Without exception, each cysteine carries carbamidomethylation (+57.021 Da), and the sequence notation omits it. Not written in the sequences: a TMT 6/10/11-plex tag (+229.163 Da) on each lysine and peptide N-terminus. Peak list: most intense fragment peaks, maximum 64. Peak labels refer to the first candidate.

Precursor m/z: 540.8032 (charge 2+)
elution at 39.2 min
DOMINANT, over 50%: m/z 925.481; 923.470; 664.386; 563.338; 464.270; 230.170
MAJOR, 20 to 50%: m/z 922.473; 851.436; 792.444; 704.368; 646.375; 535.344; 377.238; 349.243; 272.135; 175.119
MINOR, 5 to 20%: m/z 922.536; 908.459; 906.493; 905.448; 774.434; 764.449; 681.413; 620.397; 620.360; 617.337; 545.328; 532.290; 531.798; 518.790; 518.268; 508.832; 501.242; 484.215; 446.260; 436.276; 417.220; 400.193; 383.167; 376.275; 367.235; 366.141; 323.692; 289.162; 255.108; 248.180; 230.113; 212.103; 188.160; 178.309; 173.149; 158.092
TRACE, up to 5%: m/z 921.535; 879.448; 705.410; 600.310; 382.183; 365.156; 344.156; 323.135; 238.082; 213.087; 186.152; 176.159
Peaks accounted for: 175.119 = y1 | 289.162 = y2 | 417.220 = y3 | 518.268 = y4 | 617.337 = y5 | 704.368 = y6 | 377.238 = b1 | 464.270 = b2 | 563.338 = b3 | 664.386 = b4 | 792.444 = b5 | 906.493 = b6 | 158.092 = y1-NH3 | 272.135 = y2-NH3 | 400.193 = y3-NH3 | 501.242 = y4-NH3 | 600.310 = y5-NH3 | 446.260 = b2-H2O | 545.328 = b3-H2O | 646.375 = b4-H2O | 774.434 = b5-H2O | 349.243 = a1 | 436.276 = a2 | 535.344 = a3 | 764.449 = a5 | 531.798 = prec-H2O 2+ | 532.290 = prec-NH3 2+ | 212.103 = int. TQ-H2O | 230.113 = int. TQ | 344.156 = int. TQN | 230.170 = intact tag
Ranked matches:
* FSVTQNR (firm)
Calculated mass: 1079.5926 Da
Precursor mass error: -0.7 ppm
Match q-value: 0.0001
Neutral mass: 1079.592 Da
Order not fixed by the main ion series: none

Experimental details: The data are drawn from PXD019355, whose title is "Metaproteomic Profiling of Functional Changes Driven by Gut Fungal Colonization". Species of origin: Mus musculus. Jejunal tissue lysed by bead-beating, trypsin digested, TMT 6-plex labelled, C18 nanoLC 120 min gradient, Orbitrap Fusion Lumos with MS2 and MS3 (SPS) acquisition. Conditions of this sample: material: jejunal tissue. Protein cleavage by trypsin. Mass spectrometer: Orbitrap Fusion Lumos. Fragmentation method: HCD.